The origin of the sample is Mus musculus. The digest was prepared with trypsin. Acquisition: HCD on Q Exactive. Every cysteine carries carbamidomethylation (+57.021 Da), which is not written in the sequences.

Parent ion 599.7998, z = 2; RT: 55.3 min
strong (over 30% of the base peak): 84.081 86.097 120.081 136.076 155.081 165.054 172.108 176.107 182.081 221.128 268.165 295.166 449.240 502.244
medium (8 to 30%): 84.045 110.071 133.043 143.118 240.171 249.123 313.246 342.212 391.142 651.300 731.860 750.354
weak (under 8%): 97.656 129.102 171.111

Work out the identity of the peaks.
182.081 = y1 | 295.166 = y2 | 449.240 = y4 | 249.123 = b2 | 651.300 = b4 | 750.354 = b5 | 391.142 = b3-H2O | 221.128 = a2 | 143.118 = internal GL-CO | 155.081 = internal PG | 171.111 = internal GL | 268.165 = internal PGL | 342.212 = internal K[GG]V | 502.244 = internal CK[GG]V | 86.097 = Imm-L/I | 120.081 = Imm-F | 133.043 = Imm-C(cam) | 136.076 = Imm-Y

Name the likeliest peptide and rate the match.
FTCK[GG]VPGLY
Match confidence: 99%

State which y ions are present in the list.
y1, y2 and y4.